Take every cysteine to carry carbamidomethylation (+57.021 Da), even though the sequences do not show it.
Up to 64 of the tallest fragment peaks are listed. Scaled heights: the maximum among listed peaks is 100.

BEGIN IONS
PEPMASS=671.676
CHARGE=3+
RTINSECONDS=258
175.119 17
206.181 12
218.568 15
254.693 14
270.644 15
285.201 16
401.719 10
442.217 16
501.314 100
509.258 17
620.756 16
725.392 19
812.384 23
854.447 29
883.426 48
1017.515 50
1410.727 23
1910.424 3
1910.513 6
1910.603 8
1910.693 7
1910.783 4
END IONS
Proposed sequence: KRPAEDDAIYESHPTKR, probability 0.99
Mods: none; Protein: SepB protein (SMACR_00002, A0A8S8ZIQ2); Position in protein: 387-403; Neutral mass: 2012.006 Da; Order taken from the database: K1-R2, P3-D7, E11-H13, P14-K16
Peak assignments:
175.119 y1
285.201 b2
442.217 b8^2
501.314 y4
509.258 y8^2
812.384 b7
854.447 y7
883.426 b8
1017.515 y8

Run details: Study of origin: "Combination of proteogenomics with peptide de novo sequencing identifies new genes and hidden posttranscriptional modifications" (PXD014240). Organism(s): Sordaria macrospora. Proteogenomics study refining the genome annotation of the model fungus Sordaria macrospora by combining database searches, six-frame translation and de novo peptide sequencing. Wild-type mycelium was grown in different media (BMM, CM, SWG) and for different times (2 to 7 days) to cover developmental and physiological states, including detection of A-to-I RNA editing events. Sample details: strain: R19027 (wild type); genotype: wild type; genome: PRJNA391581; material: mycelium; time: 7 days; medium: BMM liquid medium; method: trypsin digestion, pH 8. Proteolytic enzyme: trypsin.